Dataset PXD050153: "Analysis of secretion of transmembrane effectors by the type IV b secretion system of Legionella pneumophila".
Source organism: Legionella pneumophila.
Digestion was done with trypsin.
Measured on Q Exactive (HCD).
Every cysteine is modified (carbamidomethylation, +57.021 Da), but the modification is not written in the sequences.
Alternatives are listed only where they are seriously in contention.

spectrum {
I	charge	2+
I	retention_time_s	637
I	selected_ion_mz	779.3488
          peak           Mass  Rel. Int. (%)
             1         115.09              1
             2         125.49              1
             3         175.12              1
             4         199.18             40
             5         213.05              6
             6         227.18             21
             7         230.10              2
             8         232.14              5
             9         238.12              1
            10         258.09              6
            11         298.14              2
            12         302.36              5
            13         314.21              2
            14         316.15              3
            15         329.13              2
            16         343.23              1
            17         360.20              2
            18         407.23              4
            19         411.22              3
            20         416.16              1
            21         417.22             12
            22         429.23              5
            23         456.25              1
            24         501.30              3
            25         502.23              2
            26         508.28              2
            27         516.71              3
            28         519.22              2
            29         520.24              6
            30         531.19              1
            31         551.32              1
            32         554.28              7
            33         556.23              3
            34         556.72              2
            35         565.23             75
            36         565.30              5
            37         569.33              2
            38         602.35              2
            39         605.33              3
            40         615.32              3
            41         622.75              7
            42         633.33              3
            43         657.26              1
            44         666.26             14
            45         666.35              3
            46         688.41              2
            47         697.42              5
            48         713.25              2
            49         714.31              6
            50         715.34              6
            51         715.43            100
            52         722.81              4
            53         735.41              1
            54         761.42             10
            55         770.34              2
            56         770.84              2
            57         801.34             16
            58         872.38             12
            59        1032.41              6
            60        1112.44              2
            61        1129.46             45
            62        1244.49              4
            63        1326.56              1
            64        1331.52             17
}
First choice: IISDPCASCHGQGR
Confidence: almost certain
Not ruled out: none found
Mods: only the fixed ones
Molecular formula: C61H100N22O22S2
Calculated monoisotopic mass: 1556.6824 Da
Explained intensity: 65%
Bonds covered: 13 of 13
Protein match: Chaperone protein DnaJ (dnaJ, P50025)
Species: Legionella pneumophila
Order taken from the database: none
What each peak is: 175.12 y1, 199.18 a2, 227.18 b2, 230.10 internal PC-CO, 232.14 y2, 258.09 internal PC, 298.14 internal ISD-H2O, 314.21 b3, 316.15 internal ISD, 329.13 internal PCA, 360.20 y3, 411.22 b4-H2O, 416.16 internal PCAS, 417.22 y4, 429.23 b4, 508.28 b5-H2O, 516.71 y9++, 554.28 y5, 556.23 y10-H2O++, 556.72 y10-NH3++, 565.23 y10++, 622.75 y11++, 657.26 y12-H2O++, 666.26 y12++, 713.25 internal PCASCH, 714.31 y6, 722.81 y13++, 770.34 prec-H2O++, 770.84 prec-H2O++ M+1, 801.34 y7, 872.38 y8, 1032.41 y9, 1112.44 y10-NH3, 1129.46 y10, 1244.49 y11, 1326.56 b12, 1331.52 y12